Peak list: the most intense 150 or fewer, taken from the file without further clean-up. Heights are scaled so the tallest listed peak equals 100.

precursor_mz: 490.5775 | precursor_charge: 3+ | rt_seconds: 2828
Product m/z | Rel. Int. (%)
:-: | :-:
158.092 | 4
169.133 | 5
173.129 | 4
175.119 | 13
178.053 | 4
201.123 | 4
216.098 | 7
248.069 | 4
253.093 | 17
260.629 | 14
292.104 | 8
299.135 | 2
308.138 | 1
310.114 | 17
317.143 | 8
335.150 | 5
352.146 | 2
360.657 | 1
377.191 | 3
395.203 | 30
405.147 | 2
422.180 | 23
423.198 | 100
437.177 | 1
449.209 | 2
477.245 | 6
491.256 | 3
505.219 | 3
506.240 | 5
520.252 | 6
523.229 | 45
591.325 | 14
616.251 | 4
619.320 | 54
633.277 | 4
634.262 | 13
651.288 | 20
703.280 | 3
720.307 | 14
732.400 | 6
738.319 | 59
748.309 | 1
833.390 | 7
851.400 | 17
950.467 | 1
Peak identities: 158.092 is y1-17, 173.129 is int. LS-28, 175.119 is y1, 201.123 is int. LS, 216.098 is int. SQ, 248.069 is int. SC[+57.0215], 253.093 is b2, 260.629 is b5^2, 292.104 is b3-18, 310.114 is b3, 317.143 is y5-18^2, 335.150 is y2, 360.657 is y6-18^2, 395.203 is a4, 422.180 is y3, 423.198 is b4, 505.219 is y4-18, 520.252 is b5, 523.229 is y4, 591.325 is a6, 619.320 is b6, 633.277 is y5-18, 634.262 is y5-17, 651.288 is y5, 720.307 is y6-18, 732.400 is b7, 738.319 is y6, 833.390 is y7-18, 851.400 is y7, 950.467 is y8
Peptide: HDGIPVLSQTSC[+57.0215]R
How sure: very strong, 99%
Mods: carbamidomethylation on C12
Elemental formula: C60H100N20O21S
Mass error: +1.0 ppm
Share of listed intensity explained: 92%
Cleavages seen: 11 of 12
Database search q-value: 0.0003
Protein: Complement component C8 alpha chain (c8a, A0A1S3LZ65)
Position in protein: 536-548
Precursor neutral mass: 1468.711 Da
Residues the ladder does not order: H1-D2

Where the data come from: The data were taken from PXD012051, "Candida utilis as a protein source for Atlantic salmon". Origin (species): Salmo salar. Recorded for this sample: material: blood plasma. The protease here was trypsin. Acquisition was done on Q Exactive.